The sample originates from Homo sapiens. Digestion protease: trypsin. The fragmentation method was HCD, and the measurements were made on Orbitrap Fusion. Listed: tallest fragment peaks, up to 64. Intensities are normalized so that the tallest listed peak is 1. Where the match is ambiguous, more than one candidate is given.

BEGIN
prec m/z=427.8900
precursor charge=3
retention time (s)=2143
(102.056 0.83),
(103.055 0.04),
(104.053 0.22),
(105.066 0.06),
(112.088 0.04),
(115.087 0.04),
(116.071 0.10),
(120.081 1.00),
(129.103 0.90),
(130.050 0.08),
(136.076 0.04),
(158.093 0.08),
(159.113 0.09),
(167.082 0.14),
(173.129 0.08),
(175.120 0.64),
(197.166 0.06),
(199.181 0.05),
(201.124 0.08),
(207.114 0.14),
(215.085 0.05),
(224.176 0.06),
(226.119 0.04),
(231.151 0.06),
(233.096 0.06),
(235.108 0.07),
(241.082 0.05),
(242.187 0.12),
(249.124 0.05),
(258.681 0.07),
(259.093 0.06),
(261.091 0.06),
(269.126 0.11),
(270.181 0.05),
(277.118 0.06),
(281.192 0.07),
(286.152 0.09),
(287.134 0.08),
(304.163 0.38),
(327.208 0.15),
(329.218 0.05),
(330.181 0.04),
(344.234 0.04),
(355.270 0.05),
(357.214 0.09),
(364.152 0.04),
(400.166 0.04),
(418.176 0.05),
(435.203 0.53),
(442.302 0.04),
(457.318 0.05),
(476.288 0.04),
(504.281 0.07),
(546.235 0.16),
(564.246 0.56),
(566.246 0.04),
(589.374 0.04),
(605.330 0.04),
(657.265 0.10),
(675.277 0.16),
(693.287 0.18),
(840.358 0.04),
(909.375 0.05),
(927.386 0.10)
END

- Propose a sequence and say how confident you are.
  1) LKLSFEEMER - very strong

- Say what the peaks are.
  102.056: Imm-E
104.053: Imm-M
112.088: Imm-R-NH3
120.081: Imm-F
158.093: y1-NH3
173.129: int. LS-CO
175.120: y1
201.124: int. LS
207.114: int. SF-CO
224.176: b2-H2O
233.096: int. EM-CO
235.108: int. SF
241.082: int. EE-H2O
242.187: b2
249.124: int. FE-CO
259.093: int. EE
261.091: int. EM
277.118: int. FE
286.152: y2-H2O
287.134: y2-NH3
304.163: y2
329.218: int. KLS
355.270: b3
364.152: int. SFE
418.176: y3-NH3
435.203: y3
442.302: b4
476.288: int. KLSF
546.235: y4-H2O
564.246: y4
589.374: b5
675.277: y5-H2O
693.287: y5
840.358: y6
909.375: y7-H2O
927.386: y7

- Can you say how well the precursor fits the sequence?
  By calculation the m/z is 427.8884, which means an error of +3.7 ppm.

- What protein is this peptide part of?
  Nexilin (NEXN, Q0ZGT2), residues 310 to 319.